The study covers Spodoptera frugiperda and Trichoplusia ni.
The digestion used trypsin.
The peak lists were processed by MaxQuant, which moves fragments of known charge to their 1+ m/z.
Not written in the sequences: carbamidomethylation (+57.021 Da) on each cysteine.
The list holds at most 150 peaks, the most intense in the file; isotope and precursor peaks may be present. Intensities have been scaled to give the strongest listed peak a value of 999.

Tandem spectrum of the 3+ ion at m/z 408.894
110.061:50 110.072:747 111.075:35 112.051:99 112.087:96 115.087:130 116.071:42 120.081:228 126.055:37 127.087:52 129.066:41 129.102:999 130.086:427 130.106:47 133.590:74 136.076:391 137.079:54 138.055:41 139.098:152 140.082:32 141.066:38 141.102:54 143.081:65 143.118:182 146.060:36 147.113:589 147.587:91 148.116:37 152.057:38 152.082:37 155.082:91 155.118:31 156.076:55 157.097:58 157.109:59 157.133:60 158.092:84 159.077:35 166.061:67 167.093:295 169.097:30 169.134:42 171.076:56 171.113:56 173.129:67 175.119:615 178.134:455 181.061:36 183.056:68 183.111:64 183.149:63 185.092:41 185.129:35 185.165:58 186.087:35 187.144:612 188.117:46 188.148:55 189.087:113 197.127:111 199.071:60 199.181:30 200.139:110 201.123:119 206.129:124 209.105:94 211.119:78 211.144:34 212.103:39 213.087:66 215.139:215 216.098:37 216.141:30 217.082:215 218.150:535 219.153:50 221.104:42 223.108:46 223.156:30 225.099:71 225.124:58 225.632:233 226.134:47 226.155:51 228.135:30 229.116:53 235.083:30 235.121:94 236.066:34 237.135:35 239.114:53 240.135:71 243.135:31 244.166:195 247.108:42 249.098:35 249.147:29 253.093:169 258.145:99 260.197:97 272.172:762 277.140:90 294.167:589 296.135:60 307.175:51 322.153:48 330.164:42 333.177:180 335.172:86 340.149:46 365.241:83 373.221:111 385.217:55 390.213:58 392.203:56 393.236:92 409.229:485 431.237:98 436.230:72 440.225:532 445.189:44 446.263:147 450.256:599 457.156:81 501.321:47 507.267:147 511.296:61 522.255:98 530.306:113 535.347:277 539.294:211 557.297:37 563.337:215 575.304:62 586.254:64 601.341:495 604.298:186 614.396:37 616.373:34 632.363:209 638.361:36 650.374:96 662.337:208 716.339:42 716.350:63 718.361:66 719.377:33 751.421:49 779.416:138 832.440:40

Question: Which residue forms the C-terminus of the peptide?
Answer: Residue: lysine (K).

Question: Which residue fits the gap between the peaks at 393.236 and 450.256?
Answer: The spacing of 57.020 matches glycine (G), whose residue mass is 57.021.

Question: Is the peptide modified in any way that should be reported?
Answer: No, none to report.

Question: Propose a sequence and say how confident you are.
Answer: RHVGLSELDAK - 99%

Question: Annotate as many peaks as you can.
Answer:
110.072,immonium H
111.075,immonium H 13C
112.087,immonium R-NH3
129.102,y1-H2O
130.086,y1-NH3
130.106,y1-H2O 13C
147.113,y1
147.587,b2++
148.116,y1 13C
167.093,y3++
188.117,b3-H2O++
200.139,y2-H2O
201.123,y2-NH3
218.150,y2
219.153,y2 13C
225.632,b4++
226.134,b4++ 13C
240.135,int GLS-H2O
258.145,int GLS
277.140,b2-NH3
294.167,b2
330.164,int LSE
333.177,y3
365.241,a3
390.213,b7++
393.236,b3
445.189,int SELD
446.263,y4
450.256,b4
535.347,a5
557.297,y5-H2O
563.337,b5
575.304,y5
632.363,b6-H2O
650.374,b6
662.337,y6
751.421,a7
779.416,b7
832.440,y8

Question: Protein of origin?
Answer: Talin-1 (LOC118280010, A0A9R0F135, Spodoptera frugiperda), residues 295 to 305 (not unique: other genes encoding it, 1).

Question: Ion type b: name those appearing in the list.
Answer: b2, b3, b4, b5, b6 and b7.